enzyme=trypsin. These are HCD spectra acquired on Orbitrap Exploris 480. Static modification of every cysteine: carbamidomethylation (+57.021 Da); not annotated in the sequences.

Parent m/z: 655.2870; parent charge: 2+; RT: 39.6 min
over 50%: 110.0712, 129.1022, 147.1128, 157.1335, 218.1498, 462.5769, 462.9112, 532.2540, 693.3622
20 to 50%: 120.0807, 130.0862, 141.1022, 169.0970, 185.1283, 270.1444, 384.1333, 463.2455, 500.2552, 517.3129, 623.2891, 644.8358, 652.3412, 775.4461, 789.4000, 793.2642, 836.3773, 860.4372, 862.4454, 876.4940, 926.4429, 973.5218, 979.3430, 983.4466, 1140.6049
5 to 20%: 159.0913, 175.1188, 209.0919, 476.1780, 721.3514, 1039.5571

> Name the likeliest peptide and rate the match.
MDHFM[+15.9949]DWLAK, secure, 99%

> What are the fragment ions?
110.0712 (imm. H) | 120.0807 (imm. F) | 129.1022 (y1-H2O) | 130.0862 (y1-NH3) | 147.1128 (y1) | 159.0913 (imm. W) | 218.1498 (y2) | 384.1333 (b3) | 500.2552 (y8-CH4SO²⁺) | 517.3129 (y4) | 532.2540 (y8²⁺) | 623.2891 (precursor-CH4SO²⁺) | 793.2642 (b6) | 862.4454 (y7-CH4SO) | 926.4429 (y7) | 979.3430 (b7)